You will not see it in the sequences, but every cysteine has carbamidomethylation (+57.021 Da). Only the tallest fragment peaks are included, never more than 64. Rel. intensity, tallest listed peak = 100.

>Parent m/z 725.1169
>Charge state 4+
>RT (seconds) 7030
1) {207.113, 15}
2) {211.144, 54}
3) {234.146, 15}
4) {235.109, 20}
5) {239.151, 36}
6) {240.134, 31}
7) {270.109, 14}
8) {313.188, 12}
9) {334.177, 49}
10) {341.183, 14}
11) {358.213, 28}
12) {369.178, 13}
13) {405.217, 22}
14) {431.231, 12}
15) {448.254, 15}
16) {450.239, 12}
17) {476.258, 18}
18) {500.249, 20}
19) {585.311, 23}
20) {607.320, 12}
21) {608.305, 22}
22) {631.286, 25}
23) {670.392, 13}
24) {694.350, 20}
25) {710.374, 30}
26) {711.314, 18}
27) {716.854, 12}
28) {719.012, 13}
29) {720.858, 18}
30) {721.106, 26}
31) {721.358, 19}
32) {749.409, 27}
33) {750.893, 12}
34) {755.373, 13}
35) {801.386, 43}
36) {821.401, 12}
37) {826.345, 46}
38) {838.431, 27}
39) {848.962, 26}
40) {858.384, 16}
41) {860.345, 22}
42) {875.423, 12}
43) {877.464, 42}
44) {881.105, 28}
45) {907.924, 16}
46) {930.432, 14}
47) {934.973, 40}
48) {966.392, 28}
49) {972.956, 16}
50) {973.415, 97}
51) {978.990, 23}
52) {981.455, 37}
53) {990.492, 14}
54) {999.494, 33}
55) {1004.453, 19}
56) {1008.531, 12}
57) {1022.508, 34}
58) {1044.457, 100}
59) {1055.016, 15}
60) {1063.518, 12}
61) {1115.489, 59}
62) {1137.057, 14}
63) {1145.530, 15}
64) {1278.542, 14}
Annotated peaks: y_7 at 749.409, y_12²⁺ at 694.350, y_13²⁺ at 750.893, y_15²⁺ at 848.962, y_16²⁺ at 877.464, y_16³⁺ at 585.311, y_17²⁺ at 934.973, y_18²⁺ at 999.494, y_19²⁺ at 1063.518, y_20²⁺ at 1137.057, y_24³⁺ at 881.105, y_18-H2O²⁺ at 990.492, y_19-NH3²⁺ at 1055.016, b_2-H2O at 239.151, b_2-NH3 at 240.134, b_6-H2O at 607.320, b_6-NH3 at 608.305, b_7-NH3 at 755.373, p-NH3⁴⁺ at 720.858, internal-PDG at 270.109, internal-KPD at 341.183, internal-PDGV at 369.178, p-NH3⁴⁺+i at 721.106, p-NH3⁴⁺+2i at 721.358
Candidates: {"QKPDGVFQEDGPVIHQEMIGGFRNAK": 0.90}
Modified residues: none; Elemental formula: C127H197N37O39S; Precursor error: +3.3 ppm; Matched intensity: 33%; Backbone bonds with an ion: 10 of 25; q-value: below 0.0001; From protein: Complement C3 (C3, P01027); Neutral mass: 2896.438 Da; Residues the ladder does not order: Q1-K2, P3-V6, P12-V13, H15-I19, G20-K26

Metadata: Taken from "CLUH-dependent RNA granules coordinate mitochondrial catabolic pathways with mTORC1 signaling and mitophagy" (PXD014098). The biological material was derived from Mus musculus. Recorded for this sample: material: primary hepatocytes; genotype: liver-specific Cluh knockout. Digested with trypsin. Setup: Q Exactive, HCD.